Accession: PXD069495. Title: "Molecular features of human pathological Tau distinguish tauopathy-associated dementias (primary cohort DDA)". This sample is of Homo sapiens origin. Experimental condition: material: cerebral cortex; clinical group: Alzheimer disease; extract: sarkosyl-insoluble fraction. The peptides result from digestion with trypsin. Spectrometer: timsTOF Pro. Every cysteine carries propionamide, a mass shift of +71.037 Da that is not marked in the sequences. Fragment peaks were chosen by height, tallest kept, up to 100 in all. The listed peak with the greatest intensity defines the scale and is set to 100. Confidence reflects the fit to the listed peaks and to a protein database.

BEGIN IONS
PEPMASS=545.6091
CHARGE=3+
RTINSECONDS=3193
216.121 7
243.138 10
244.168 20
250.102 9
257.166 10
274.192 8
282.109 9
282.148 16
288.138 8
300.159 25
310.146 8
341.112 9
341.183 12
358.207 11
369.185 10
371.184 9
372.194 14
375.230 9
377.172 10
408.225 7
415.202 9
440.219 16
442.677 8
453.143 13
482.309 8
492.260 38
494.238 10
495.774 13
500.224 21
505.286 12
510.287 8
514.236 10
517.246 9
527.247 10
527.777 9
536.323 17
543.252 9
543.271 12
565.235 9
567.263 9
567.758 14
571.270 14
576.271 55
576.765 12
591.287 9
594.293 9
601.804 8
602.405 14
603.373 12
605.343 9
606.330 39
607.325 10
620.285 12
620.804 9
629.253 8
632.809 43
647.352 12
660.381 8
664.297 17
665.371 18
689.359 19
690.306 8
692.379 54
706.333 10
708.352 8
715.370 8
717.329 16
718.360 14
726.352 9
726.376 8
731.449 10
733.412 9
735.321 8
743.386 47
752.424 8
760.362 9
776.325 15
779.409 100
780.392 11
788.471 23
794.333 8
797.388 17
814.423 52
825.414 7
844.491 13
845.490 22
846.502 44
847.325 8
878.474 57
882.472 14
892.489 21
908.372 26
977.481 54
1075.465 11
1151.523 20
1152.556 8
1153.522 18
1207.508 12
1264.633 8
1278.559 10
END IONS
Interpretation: LADALCYAHTFNPK
ID confidence: very strong, 99%
Molecular formula: C74H111N19O21S; Monoisotopic mass: 1633.7923 Da; Precursor error: +8.1 ppm; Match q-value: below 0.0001; Protein: Cytosol aminopeptidase (LAP3, P28838); Position in protein: 371-384; Measured neutral mass: 1633.805 Da; Stretches of unproven order: L1-D3, P13-K14
Annotation:
244.168: y2
358.207: y3
505.286: y4
606.330: y5
743.386: y6
372.194: y6^2+
814.423: y7
977.481: y8
1151.523: y9
576.271: y9^2+
1264.633: y10
632.809: y10^2+
300.159: b3
341.183: y3-NH3
726.352: y6-NH3
797.388: y7-NH3
567.263: y9-H2O^2+
567.758: y9-NH3^2+
717.329: y12-NH3^2+
282.148: b3-H2O
500.224: internal-HTFN